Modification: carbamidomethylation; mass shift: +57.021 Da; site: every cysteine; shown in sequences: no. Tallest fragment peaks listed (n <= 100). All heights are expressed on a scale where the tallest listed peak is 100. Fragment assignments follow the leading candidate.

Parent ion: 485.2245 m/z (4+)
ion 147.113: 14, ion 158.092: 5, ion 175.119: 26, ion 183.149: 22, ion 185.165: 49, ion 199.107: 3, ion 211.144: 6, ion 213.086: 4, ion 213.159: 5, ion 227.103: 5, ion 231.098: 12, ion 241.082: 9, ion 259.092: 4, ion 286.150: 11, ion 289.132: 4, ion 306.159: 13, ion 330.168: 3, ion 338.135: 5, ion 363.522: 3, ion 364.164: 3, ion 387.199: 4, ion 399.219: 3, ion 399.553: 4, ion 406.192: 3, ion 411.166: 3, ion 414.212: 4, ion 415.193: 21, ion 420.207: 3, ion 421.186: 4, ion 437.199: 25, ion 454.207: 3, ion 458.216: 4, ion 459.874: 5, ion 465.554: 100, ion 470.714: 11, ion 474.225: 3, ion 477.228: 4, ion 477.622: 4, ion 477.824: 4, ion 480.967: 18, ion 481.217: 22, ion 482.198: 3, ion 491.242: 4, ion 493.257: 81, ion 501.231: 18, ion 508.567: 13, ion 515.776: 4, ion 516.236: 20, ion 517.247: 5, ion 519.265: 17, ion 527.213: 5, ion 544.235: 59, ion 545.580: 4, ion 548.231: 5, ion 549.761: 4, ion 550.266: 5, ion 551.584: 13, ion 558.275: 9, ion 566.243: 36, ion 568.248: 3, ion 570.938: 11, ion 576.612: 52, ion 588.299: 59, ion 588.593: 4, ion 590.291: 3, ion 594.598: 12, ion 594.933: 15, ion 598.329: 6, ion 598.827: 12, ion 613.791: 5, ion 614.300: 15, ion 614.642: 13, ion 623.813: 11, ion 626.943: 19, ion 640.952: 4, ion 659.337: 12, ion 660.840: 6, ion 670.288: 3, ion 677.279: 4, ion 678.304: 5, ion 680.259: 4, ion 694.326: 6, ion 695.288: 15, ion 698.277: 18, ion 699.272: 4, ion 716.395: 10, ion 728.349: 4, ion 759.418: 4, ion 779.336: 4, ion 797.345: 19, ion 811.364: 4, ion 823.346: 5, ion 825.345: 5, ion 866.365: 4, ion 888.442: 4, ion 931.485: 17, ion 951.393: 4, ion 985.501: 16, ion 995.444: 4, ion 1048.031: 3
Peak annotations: 175.119 = y1 +R | 306.159 = y2 +M | 437.199 = y3 +M | 566.243 = y4 +E | 695.288 = y5 +E | 823.346 = y6 +Q | 951.393 = y7 +Q | 465.554 = y10^3+ +MRR | 508.567 = y11^3+ +E | 551.584 = y12^3+ +E | 594.598 = y13^3+ +E | 286.150 = b2 +RE | 415.193 = b3 +E | 544.235 = b4 +E | 558.275 = b8^2+ | 458.216 = b10^3+ +QE | 501.231 = b11^3+ +E | 588.593 = b13^3+ +MM | 158.092 = y1-NH3 | 289.132 = y2-NH3 | 548.231 = y4-H2O | 677.279 = y5-H2O | 527.213 = b4-NH3 | 549.761 = b8-NH3^2+ | 613.791 = b9-NH3^2+ | 678.304 = b10-NH3^2+ | 387.199 = a3 | 480.967 = p-NH3^4+ | 481.217 = p-NH3^4+ iso1 | 550.266 = b8-NH3^2+ iso1 | 594.933 = y13^3+ iso1
Top hit: REEEMRRQQEEMMR (prob. 0.99)
Elemental formula: C74H128N28O27S3
Theoretical neutral mass: 1936.8666 Da
Mass error: +1.2 ppm
Share of listed intensity explained: 41%
Cleavages seen: 11 of 13
Protein match: Non-POU domain-containing octamer-binding protein (NONO, Q15233)
Position in protein: 351-364
Organism: Homo sapiens
Measured neutral mass: 1936.869 Da

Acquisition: Species: Homo sapiens. The protease used was trypsin. The technique used to fragment the peptides was HCD.